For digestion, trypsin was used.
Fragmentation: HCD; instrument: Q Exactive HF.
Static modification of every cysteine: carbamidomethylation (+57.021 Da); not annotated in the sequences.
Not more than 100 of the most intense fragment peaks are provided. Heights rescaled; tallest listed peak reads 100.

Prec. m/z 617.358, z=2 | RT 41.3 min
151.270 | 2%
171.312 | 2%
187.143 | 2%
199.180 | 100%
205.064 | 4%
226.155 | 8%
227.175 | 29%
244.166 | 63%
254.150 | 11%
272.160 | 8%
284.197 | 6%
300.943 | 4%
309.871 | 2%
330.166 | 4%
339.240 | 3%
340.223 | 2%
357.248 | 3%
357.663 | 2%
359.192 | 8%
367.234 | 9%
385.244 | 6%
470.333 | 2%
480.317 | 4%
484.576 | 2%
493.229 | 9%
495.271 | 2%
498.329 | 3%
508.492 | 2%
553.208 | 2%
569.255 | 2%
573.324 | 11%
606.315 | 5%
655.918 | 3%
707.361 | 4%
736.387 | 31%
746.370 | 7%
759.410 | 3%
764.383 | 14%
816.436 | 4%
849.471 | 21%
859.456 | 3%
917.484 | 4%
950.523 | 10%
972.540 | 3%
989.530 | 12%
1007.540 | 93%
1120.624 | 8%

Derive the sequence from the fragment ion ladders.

Precursor m/z 617.358, charge 2+, neutral mass 1232.701 Da.

Starting from water plus a proton (19.018), the y series reads from the C-terminus:
y2 244.166: +225.148 = possibly K + P (order not shown)
y3 359.192: +115.026 = D
y 573.324: +214.132 = possibly L/I + T (order not shown)
y 736.387: +163.063 = Y
y 849.471: +113.084 = L/I
y 950.523: +101.052 = T
y 1007.540: +57.017 = G
y 1120.624: +113.084 = L/I
Spacing between the final y ion and MH+: 113.08 = L/I

b ions, from the N-terminus, starting at a proton (1.007):
b2 227.175: +226.168 = possibly L/I + L/I
b3 284.197: +57.022 = G
b4 385.244: +101.047 = T
b5 498.329: +113.085 = L/I

Reading, N- to C-terminus: LLGTLY{214.132}D{225.148} (unresolved stretches are given as masses). L stands for leucine or isoleucine, which have the same mass.

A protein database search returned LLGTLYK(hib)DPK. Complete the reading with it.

- K(hib): calculated 214.132, observed 214.132
- PK: calculated 225.148, observed 225.148
The whole peptide comes to 1232.702 Da, against 1232.701 measured.

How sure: fairly confident
Labelled peaks: y2 244.17 | y3 359.19 | y4 573.32 | y5 736.39 | y6 849.47 | y7 950.52 | y8 1007.54 | y9 1120.62 | b2 227.18 | b3 284.20 | b4 385.24 | b5 498.33 | y2-H2O 226.16 | y8-H2O 989.53 | y8-H2O²⁺ 495.27 | b4-H2O 367.23 | b5-H2O 480.32 | b8-H2O 972.54 | a2 199.18 | a4 357.25 | a5 470.33 | int. LGT-H2O 254.15 | int. LGT 272.16 | int. K(hib)D 330.17 | int. YK(hib)D 493.23 | int. LYK(hib)D 606.32